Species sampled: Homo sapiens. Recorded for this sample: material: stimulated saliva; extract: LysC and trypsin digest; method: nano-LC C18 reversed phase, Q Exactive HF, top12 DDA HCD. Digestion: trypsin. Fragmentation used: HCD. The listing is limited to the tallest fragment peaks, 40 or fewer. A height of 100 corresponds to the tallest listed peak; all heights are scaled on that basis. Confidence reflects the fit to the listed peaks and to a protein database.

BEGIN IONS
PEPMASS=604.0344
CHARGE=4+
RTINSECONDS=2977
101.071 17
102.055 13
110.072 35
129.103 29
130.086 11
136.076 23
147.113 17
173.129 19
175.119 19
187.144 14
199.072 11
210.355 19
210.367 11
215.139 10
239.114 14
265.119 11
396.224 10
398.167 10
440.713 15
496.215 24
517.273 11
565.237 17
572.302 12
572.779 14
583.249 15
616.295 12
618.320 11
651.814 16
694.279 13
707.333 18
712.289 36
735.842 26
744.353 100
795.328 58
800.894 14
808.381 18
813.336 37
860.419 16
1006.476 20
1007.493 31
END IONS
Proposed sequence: HTQQ(deam)SETLGQASHFNQTNQQK
Confidence in the match: tentative, 55%
Other candidates: HTQ(deam)QSETLGQASHFNQTNQQK - tentative, 45%
The site of the modification is ambiguous.
From protein: Repetin (RPTN, Q6XPR3); Location: 246-266; Protein's organism: Homo sapiens; Neutral mass: 2412.108 Da
Marked peaks, taking the likeliest candidate:
- 147.113: y1+ +K
- 517.273: y4+ +NQQ
- 618.320: y5+ +T
- 860.419: y7+ +NQ
- 1007.493: y8+ +F
- 572.779: y9++ +H
- 616.295: y10++ +S
- 651.814: y11++ +A
- 744.353: y13++ +GQ
- 800.894: y14++ +L
- 239.114: b2+ +HT
- 496.215: b4+ +QQ(deam)
- 583.249: b5+ +S
- 712.289: b6+ +E
- 813.336: b7+ +T
- 129.103: y1-H2O+
- 130.086: y1-NH3+
- 707.333: y12-NH3++
- 735.842: y13-NH3++
- 565.237: b5-H2O+
- 694.279: b6-H2O+
- 795.328: b7-H2O+
- 398.167: b7-H2O++
- 187.144: int(TL-CO)
- 215.139: int(TL)
- 101.071: imm. Q
- 102.055: imm. E
- 110.072: imm. H